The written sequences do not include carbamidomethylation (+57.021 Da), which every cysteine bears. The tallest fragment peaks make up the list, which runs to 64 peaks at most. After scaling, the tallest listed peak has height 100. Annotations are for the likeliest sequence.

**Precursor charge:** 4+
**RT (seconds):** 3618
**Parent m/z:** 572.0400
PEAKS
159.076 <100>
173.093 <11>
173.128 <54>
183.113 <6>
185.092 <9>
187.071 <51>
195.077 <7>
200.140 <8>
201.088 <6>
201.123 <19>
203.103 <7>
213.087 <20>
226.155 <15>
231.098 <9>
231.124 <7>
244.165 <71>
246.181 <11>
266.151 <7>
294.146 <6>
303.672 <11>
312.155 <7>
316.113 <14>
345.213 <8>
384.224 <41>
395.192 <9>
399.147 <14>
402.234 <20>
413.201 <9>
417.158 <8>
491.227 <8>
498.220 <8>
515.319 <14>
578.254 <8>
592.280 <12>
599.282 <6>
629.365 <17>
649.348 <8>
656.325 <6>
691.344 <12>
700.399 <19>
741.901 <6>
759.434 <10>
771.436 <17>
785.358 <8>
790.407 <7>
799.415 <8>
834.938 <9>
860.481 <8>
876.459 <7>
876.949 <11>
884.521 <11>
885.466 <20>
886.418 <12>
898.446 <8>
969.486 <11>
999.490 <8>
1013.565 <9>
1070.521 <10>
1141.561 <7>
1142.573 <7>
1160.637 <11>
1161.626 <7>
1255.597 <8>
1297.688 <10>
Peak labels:
- 159.08: a2
- 173.09: TA internal
- 173.13: TV-CO internal
- 183.11: TV-H2O internal
- 187.07: b2
- 201.09: AE internal
- 201.12: TV internal
- 203.10: ET-CO internal
- 213.09: ET-H2O internal
- 226.16: y2-H2O
- 231.10: ET internal
- 244.17: y2
- 316.11: b3
- 345.21: y3
- 384.22: y4-H2O
- 399.15: b4-H2O
- 402.23: y4
- 417.16: b4
- 498.22: b5-H2O
- 515.32: y5
- 629.37: y6
- 649.35: y12²⁺
- 700.40: y7
- 741.90: y14²⁺
- 771.44: y8
- 790.41: y15-H2O²⁺
- 799.42: y15²⁺
- 834.94: y16²⁺
- 876.46: y17-H2O²⁺
- 876.95: y17-NH3²⁺
- 884.52: y9
- 885.47: y17²⁺
- 1013.57: y10
- 1160.64: y11
- 1297.69: y12
Putative IDs:
* DAETVTADGKHFELAANIGTPK (prob. 0.99)
Chemical formula: C99H157N27O35 | Theoretical neutral mass: 2284.1335 Da | Error: -1.2 ppm | Backbone bonds with an ion: 18 of 21 | Protein match: Phosphoenolpyruvate-protein phosphotransferase (ptsI, P45595) | Location: 260-281 | Taxon: Streptococcus mutans | Neutral mass: 2284.131 Da | Residues the ladder does not order: D1-A2, G9-K10, P21-K22

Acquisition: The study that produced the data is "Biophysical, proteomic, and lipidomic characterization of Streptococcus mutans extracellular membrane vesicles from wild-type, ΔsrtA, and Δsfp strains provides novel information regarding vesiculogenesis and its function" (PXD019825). The sample material stems from Streptococcus mutans serotype C. Experimental condition: material: cytoplasmic membrane; medium: Terleckyj defined medium; genotype: wild type. Proteolytic enzyme: trypsin. Note that the instrument was Q Exactive HF.